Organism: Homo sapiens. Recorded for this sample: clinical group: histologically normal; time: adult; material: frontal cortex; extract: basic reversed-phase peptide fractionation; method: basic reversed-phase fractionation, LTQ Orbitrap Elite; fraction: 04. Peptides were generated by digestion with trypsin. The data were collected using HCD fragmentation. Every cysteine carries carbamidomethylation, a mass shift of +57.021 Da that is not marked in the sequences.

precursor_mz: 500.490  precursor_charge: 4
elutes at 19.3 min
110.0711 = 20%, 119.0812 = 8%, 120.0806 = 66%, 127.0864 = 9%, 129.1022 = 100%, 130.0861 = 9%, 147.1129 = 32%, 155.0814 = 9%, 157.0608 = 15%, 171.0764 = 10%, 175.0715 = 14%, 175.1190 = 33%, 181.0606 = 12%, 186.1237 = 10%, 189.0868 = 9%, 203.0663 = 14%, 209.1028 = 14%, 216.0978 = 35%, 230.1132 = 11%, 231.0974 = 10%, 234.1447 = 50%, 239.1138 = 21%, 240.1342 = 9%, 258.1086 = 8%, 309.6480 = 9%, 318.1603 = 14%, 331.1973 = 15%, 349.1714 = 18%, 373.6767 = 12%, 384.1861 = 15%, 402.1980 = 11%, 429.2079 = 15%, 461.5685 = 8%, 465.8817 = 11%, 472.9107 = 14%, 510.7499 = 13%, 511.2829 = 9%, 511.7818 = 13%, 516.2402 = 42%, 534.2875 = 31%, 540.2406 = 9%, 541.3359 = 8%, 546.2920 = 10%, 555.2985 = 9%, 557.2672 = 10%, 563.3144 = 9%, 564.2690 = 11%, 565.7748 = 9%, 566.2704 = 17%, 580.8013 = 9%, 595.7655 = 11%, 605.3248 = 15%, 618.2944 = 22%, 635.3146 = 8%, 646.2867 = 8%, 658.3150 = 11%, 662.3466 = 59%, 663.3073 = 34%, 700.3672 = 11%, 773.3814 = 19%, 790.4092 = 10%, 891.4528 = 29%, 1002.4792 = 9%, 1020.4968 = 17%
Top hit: SDKANFTSQETQGAGKN[+0.9840]SK
Confidence: 99%
Lower-ranked matches: none in contention
Monoisotopic mass: 1997.9290 Da
Share of listed intensity explained: 69%
From protein: Breast carcinoma-amplified sequence 1 (BCAS1, O75363)
Location: 323-341
Taxon: Homo sapiens
Measured neutral mass: 1997.931 Da
Peak labels:
129.10 y1-H2O
120.08 imm F
662.35 y7
234.14 y2
516.24 b5
216.10 internal SQ
663.31 b6
147.11 y1
534.29 y5
891.45 y9
618.29 y12(2+)
773.38 y8-NH3
349.17 y3
1020.50 y10
566.27 y11-NH3(2+)
384.19 b4-H2O
605.32 y6
429.21 internal DKAN
175.07 a2
203.07 b2
510.75 y10(2+)
373.68 b7-H2O(2+)
402.20 b4
230.11 internal TQ
171.08 internal TS-H2O
186.12 internal GK
231.10 internal ET
790.41 y8
565.77 y11-H2O(2+)
1002.48 y10-H2O
130.09 y1-NH3
189.09 internal TS
258.11 internal QE
635.31 a6
646.29 b6-NH3